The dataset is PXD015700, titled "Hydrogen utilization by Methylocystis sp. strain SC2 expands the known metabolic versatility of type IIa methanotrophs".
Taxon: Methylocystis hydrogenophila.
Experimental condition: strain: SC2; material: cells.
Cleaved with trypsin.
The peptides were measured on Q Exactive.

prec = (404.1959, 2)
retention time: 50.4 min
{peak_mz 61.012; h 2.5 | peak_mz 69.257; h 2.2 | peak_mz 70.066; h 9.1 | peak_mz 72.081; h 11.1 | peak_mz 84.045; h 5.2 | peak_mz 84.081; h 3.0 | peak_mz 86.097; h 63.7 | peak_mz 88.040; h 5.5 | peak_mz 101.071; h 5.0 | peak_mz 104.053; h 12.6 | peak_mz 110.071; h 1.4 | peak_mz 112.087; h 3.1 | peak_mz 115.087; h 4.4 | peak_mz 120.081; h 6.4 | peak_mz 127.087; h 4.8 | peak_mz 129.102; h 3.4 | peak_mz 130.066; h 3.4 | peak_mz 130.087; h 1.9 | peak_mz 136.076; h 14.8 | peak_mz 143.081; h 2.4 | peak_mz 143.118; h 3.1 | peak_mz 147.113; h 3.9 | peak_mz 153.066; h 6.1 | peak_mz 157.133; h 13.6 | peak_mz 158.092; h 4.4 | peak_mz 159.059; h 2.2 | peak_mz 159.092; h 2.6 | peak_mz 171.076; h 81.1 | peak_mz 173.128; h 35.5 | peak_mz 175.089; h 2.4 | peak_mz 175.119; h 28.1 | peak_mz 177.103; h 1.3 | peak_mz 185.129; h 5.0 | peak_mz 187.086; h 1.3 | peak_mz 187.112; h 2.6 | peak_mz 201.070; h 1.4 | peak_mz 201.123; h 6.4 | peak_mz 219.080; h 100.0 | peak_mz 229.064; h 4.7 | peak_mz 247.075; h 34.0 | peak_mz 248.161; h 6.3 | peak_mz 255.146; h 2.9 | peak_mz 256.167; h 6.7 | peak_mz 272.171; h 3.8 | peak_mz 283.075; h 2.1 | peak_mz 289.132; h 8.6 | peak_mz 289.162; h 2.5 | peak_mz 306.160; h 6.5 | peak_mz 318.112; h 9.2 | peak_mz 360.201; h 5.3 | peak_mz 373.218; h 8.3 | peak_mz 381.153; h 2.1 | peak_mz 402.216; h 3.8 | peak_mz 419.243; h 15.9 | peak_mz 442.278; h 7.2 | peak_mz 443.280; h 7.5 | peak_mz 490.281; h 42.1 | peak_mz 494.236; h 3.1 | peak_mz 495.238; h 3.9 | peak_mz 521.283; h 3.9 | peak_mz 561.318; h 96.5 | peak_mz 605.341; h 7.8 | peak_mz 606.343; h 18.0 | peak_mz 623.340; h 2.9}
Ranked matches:
1. DMAALMR (firm, 99%)
Theoretical neutral mass: 806.3779 Da
Error: -0.8 ppm
Matched intensity: 60%
Backbone bonds with an ion: 5 of 6
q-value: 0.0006
Source protein: Alanine--tRNA ligase (alaS, A0A3G8M7W0)
Measured neutral mass: 806.377 Da
Peak identities:
{peak_mz 61.012; h 2.5; ion n/a | peak_mz 69.257; h 2.2; ion n/a | peak_mz 70.066; h 9.1; ion n/a | peak_mz 72.081; h 11.1; ion n/a | peak_mz 84.045; h 5.2; ion n/a | peak_mz 84.081; h 3.0; ion n/a | peak_mz 86.097; h 63.7; ion imm. L/I | peak_mz 88.040; h 5.5; ion a1 | peak_mz 101.071; h 5.0; ion n/a | peak_mz 104.053; h 12.6; ion imm. M | peak_mz 110.071; h 1.4; ion n/a | peak_mz 112.087; h 3.1; ion imm. R-NH3 | peak_mz 115.087; h 4.4; ion int. AA-CO | peak_mz 120.081; h 6.4; ion n/a | peak_mz 127.087; h 4.8; ion n/a | peak_mz 129.102; h 3.4; ion n/a | peak_mz 130.066; h 3.4; ion n/a | peak_mz 130.087; h 1.9; ion n/a | peak_mz 136.076; h 14.8; ion n/a | peak_mz 143.081; h 2.4; ion int. AA | peak_mz 143.118; h 3.1; ion n/a | peak_mz 147.113; h 3.9; ion n/a | peak_mz 153.066; h 6.1; ion n/a | peak_mz 157.133; h 13.6; ion int. AL-CO | peak_mz 158.092; h 4.4; ion y1-NH3 | peak_mz 159.059; h 2.2; ion n/a | peak_mz 159.092; h 2.6; ion n/a | peak_mz 171.076; h 81.1; ion n/a | peak_mz 173.128; h 35.5; ion n/a | peak_mz 175.089; h 2.4; ion n/a | peak_mz 175.119; h 28.1; ion y1 | peak_mz 177.103; h 1.3; ion n/a | peak_mz 185.129; h 5.0; ion int. AL | peak_mz 187.086; h 1.3; ion n/a | peak_mz 187.112; h 2.6; ion n/a | peak_mz 201.070; h 1.4; ion n/a | peak_mz 201.123; h 6.4; ion n/a | peak_mz 219.080; h 100.0; ion a2 | peak_mz 229.064; h 4.7; ion b2-H2O | peak_mz 247.075; h 34.0; ion b2 | peak_mz 248.161; h 6.3; ion n/a | peak_mz 255.146; h 2.9; ion n/a | peak_mz 256.167; h 6.7; ion int. AAL | peak_mz 272.171; h 3.8; ion n/a | peak_mz 283.075; h 2.1; ion n/a | peak_mz 289.132; h 8.6; ion y2-NH3 | peak_mz 289.162; h 2.5; ion n/a | peak_mz 306.160; h 6.5; ion y2 | peak_mz 318.112; h 9.2; ion b3 | peak_mz 360.201; h 5.3; ion n/a | peak_mz 373.218; h 8.3; ion n/a | peak_mz 381.153; h 2.1; ion n/a | peak_mz 402.216; h 3.8; ion y3-NH3 | peak_mz 419.243; h 15.9; ion y3 | peak_mz 442.278; h 7.2; ion n/a | peak_mz 443.280; h 7.5; ion n/a | peak_mz 490.281; h 42.1; ion y4 | peak_mz 494.236; h 3.1; ion n/a | peak_mz 495.238; h 3.9; ion n/a | peak_mz 521.283; h 3.9; ion n/a | peak_mz 561.318; h 96.5; ion y5 | peak_mz 605.341; h 7.8; ion n/a | peak_mz 606.343; h 18.0; ion n/a | peak_mz 623.340; h 2.9; ion n/a}